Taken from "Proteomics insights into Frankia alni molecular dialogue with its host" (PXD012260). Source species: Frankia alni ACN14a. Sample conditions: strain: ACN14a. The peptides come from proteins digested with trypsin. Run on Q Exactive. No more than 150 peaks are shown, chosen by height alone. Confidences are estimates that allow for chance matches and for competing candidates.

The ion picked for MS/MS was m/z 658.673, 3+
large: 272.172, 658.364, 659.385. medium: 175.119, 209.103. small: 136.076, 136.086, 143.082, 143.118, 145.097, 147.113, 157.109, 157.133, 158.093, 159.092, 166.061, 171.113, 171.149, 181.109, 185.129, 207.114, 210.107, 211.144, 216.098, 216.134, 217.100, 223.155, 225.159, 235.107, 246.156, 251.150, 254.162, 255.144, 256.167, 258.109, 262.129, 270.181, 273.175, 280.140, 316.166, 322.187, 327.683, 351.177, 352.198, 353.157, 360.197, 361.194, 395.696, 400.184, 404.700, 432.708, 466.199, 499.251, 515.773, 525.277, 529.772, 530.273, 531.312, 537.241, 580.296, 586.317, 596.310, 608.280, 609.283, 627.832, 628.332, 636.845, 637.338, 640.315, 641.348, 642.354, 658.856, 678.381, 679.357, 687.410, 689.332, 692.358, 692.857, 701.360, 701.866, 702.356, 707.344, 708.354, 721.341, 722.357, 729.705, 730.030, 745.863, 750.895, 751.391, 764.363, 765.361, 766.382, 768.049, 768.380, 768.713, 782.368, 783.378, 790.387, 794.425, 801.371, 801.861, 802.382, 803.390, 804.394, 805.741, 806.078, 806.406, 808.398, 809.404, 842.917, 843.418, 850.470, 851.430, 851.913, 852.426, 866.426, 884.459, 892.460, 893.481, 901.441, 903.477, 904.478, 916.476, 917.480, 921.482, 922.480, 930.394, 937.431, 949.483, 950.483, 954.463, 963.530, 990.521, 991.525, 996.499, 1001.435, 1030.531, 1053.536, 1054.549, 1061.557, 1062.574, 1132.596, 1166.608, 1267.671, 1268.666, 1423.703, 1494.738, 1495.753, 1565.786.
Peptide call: HAAADAAVTLHLTEVSDPR
ID confidence: 0.99
Alternative assignments: none in contention
Molecular formula: C84H136N26O29; Calculated mass: 1972.9967 Da; Share of listed intensity explained: 53%; Bonds covered: 16 of 18; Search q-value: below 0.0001; Source protein: Nucleotide phosphorylase (FRAAL1255, Q0RRA4); Observed mass: 1972.997 Da; Order taken from the database: H1-A2, S16-D17
Peak labels: 143.08 int. AA, 143.12 int. AV-CO, 157.11 y1-H2O, 158.09 y1-NH3, 171.11 int. AV, 175.12 y1, 181.11 a2, 209.10 b2, 210.11 b2 M+1, 223.16 int. LH-CO, 251.15 int. LH, 254.16 y2-H2O, 255.14 y2-NH3, 258.11 int. AAD, 262.13 b3-H2O, 272.17 y2, 273.18 y2 M+1, 280.14 b3, 351.18 b4, 352.20 int. TLH, 395.70 b9-H2O^2+, 404.70 b9^2+, 466.20 b5, 529.77 b11^2+, 530.27 b11^2+ M+1, 537.24 b6, 586.32 b12^2+, 608.28 b7, 609.28 b7 M+1, 627.83 b13-H2O^2+, 628.33 b13-H2O^2+ M+1, 636.85 b13^2+, 679.36 a8, 689.33 b8-H2O, 692.36 b14-H2O^2+, 692.86 b14-H2O^2+ M+1, 701.36 b14^2+, 701.87 b14^2+ M+1, 707.34 b8, 750.90 b15^2+, 751.39 b15^2+ M+1, 790.39 b9-H2O, 803.39 y7, 804.39 y7 M+1, 808.40 b9, 809.40 b9 M+1, 842.92 b17-H2O^2+, 843.42 b17-H2O^2+ M+1, 851.91 b17^2+, 893.48 a10, 903.48 b10-H2O, 904.48 b10-H2O M+1, 916.48 y8, 917.48 y8 M+1, 921.48 b10, 922.48 b10 M+1, 1053.54 y9, 1166.61 y10, 1267.67 y11, 1268.67 y11 M+1